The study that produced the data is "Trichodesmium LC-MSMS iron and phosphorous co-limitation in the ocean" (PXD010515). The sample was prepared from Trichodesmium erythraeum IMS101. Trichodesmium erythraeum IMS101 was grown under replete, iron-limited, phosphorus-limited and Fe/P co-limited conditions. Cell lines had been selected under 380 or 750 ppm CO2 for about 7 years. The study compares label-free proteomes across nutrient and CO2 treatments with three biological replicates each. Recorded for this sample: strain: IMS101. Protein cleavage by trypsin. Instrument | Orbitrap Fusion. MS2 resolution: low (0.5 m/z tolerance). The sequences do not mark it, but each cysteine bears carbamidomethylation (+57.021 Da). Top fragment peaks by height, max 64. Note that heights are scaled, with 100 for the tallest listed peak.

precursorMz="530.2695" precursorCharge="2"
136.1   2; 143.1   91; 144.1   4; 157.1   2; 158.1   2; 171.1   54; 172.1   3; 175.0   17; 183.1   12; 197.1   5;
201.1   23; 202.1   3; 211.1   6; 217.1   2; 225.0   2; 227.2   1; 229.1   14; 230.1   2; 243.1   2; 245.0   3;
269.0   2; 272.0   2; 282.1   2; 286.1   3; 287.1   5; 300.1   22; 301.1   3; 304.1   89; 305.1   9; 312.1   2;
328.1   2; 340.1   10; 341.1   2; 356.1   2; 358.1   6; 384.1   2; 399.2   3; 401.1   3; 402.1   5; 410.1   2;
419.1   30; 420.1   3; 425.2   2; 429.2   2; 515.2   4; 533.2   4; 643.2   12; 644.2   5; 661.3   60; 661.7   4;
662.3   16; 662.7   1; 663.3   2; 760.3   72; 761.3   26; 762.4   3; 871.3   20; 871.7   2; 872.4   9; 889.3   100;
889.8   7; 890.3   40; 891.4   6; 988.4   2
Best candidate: AVEVEIDER
Match probability: 99%
PTMs: none | Theoretical neutral mass: 1058.5244 Da | Precursor error: +0.0 ppm | Cleavages seen: 7 of 8 | Source protein: Glucose-methanol-choline oxidoreductase (Tery_0275, Q119R7) | Location: 230-238 | Taxon: Trichodesmium erythraeum | Precursor neutral mass: 1058.524 Da | Order not shown by the fragments: E5-I6
Peak assignments:
y7: 889.3
a2: 143.1
y2: 304.1
y6: 760.3
y5: 661.3
b2: 171.1
y3: 419.1
y6 isotope: 761.3
b3: 300.1
y7-H2O: 871.3
y1: 175.0
y5-H2O: 643.2
y3-NH3: 402.1
y2-NH3: 287.1
y4-NH3: 515.2
y2-H2O: 286.1
y3 isotope: 420.1
b4: 399.2
y3-H2O: 401.1
y8: 988.4
y1-H2O: 157.1
b3-H2O: 282.1